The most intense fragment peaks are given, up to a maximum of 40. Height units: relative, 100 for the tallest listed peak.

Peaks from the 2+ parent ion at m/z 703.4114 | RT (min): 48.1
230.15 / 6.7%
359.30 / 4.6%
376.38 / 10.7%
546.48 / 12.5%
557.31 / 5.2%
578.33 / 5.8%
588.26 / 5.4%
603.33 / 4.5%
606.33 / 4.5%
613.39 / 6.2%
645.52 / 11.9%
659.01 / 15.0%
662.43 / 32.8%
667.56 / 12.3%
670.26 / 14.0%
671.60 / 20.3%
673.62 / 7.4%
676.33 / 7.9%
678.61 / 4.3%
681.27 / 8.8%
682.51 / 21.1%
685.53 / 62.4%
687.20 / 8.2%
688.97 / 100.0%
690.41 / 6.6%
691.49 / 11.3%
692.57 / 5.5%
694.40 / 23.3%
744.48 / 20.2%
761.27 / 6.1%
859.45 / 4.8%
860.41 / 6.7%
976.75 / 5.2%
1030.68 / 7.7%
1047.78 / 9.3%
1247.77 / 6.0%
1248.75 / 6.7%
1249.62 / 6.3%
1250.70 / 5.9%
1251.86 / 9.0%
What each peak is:
| m/z | ion |
|---|---|
| 662.43 | b4 |
| 694.40 | prec-H2O^2 |
| 744.48 | y4 |
| 546.48 | y2 |
| 645.52 | y3 |
| 376.38 | y1 |
| 1047.78 | y7 |
| 860.41 | b6 |
ID: (tmt)-EGMDVVK(ac)K(tmt) (secure, 99%)
Precursor error: +2.1 ppm | Intensity explained: 24% | Bonds covered: 5 of 7 | Source protein: Peptidyl-prolyl cis-trans isomerase F, mitochondrial (PPIF, P30405) | Protein positions: 176-183 | Measured neutral mass: 1404.808 Da | Order not shown by the fragments: G2-D4

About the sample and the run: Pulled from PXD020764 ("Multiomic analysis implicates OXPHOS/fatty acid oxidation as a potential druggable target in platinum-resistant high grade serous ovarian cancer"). Derived from Homo sapiens. The sample: material: cells; health: high grade serous ovarian cancer; extract: acetyl-lysine peptide enrichment (acetylome); multiplexed conditions: cell line pairs (platinum-sensitive and resistant), carboplatin 8 h, 24 h or vehicle, plus bridge channel. Cleaved with trypsin. Mass spectrometer: Orbitrap Fusion. Fragmentation method: CID. Expect fragment mass errors of up to 0.5 m/z.